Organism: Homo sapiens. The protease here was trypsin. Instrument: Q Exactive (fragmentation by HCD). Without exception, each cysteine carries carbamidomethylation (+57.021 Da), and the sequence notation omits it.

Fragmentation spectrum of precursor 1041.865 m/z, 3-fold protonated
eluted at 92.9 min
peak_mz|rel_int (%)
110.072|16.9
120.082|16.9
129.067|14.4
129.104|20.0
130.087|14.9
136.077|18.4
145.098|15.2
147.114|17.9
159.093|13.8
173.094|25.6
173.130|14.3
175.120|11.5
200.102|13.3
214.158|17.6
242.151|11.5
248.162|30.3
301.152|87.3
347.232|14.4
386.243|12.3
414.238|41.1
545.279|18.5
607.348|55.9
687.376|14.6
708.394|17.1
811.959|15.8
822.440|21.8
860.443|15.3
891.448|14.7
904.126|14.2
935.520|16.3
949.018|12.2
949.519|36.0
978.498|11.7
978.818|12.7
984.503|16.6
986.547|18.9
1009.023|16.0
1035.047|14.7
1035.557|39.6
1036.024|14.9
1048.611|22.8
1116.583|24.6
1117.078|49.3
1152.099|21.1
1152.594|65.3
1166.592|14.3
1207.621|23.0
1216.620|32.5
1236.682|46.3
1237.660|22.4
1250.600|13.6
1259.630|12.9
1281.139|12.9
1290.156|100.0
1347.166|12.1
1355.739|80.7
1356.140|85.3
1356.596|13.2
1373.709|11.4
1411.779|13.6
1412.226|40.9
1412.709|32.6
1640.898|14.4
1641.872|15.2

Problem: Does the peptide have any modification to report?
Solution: Yes. Mods: deamidation on Q13.

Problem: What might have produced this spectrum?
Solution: TAQIMFQAYGDKQ[Deamidated]GPLHGMLINTPYVTK
Probability correct: 0.85
Alternative assignments: something unlisted [0.15]

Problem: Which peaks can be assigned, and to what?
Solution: 147.11 -> y1, 248.16 -> y2, 347.23 -> y3, 607.35 -> y5, 708.39 -> y6, 822.44 -> y7, 935.52 -> y8, 1048.61 -> y9, 1236.68 -> y11, 687.38 -> y12++, 1640.90 -> y15, 949.52 -> y17++, 1035.56 -> y19++, 1117.08 -> y20++, 1152.59 -> y21++, 1216.62 -> y22++, 1290.16 -> y23++, 1412.23 -> y25++, 984.50 -> y26+++, 173.09 -> b2, 301.15 -> b3, 414.24 -> b4, 545.28 -> b5, 891.45 -> b8, 129.10 -> y1-H2O, 130.09 -> y1-NH3, 1355.74 -> y12-H2O, 1207.62 -> y22-H2O++, 1281.14 -> y23-H2O++, 1347.17 -> y24-NH3++, 1250.60 -> b23-NH3++, 145.10 -> a2, 386.24 -> a4, 200.10 -> int. AQ, 214.16 -> int. QI-CO, 242.15 -> int. QI, 110.07 -> imm. H, 120.08 -> imm. F, 136.08 -> imm. Y